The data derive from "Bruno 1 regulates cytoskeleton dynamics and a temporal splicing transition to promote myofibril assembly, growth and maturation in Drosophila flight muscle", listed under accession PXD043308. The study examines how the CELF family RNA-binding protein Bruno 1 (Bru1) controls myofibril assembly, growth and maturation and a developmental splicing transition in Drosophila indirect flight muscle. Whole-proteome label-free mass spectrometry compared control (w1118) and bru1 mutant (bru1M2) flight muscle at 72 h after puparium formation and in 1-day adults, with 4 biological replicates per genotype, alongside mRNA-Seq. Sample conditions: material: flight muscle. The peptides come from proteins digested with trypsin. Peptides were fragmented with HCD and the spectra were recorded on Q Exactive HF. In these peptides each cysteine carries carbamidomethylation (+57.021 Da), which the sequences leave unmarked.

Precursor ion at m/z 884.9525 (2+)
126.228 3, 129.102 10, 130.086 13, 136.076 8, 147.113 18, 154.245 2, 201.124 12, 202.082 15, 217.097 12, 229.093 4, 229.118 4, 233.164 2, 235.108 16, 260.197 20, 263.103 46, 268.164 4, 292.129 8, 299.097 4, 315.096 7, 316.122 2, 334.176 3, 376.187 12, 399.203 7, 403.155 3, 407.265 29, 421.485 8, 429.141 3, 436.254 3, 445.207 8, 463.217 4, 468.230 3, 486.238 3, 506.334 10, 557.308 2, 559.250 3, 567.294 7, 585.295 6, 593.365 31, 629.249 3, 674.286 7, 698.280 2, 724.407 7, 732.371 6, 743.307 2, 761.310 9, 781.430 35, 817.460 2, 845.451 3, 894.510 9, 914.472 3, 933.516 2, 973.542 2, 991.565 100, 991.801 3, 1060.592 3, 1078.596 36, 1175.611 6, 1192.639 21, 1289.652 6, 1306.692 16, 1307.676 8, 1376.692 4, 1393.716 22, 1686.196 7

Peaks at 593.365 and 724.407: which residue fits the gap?
That is a gap of 131.042, so it matches methionine (M) (residue mass 131.040).

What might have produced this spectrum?
  FDLSNNSPLGMSVFLK (prob. 0.99)

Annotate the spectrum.
991.565 y9, 263.103 b2, 1078.596 y10, 781.430 y7, 593.365 y5, 407.265 y3, 1393.716 y13, 1192.639 y11, 260.197 y2, 147.113 y1, 1306.692 y12, 235.108 a2, 202.082 internal SN, 130.086 y1-NH3, 376.187 b3, 201.124 internal LS, 506.334 y4, 129.102 y1-H2O, 761.310 b7-NH3, 894.510 y8, 445.207 b4-H2O, 724.407 y6, 399.203 internal PLGM, 1289.652 y12-NH3, 1175.611 y11-NH3, 1376.692 y13-NH3, 268.164 internal PLG, 229.118 internal DL, 463.217 b4, 229.093 internal NN, 486.238 internal PLGMS, 334.176 internal SVF, 403.155 internal SNNS, 1060.592 y10-H2O, 559.250 b5-H2O

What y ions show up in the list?
y1, y2, y3, y4, y5, y6, y7, y8, y9, y10, y11, y12 and y13.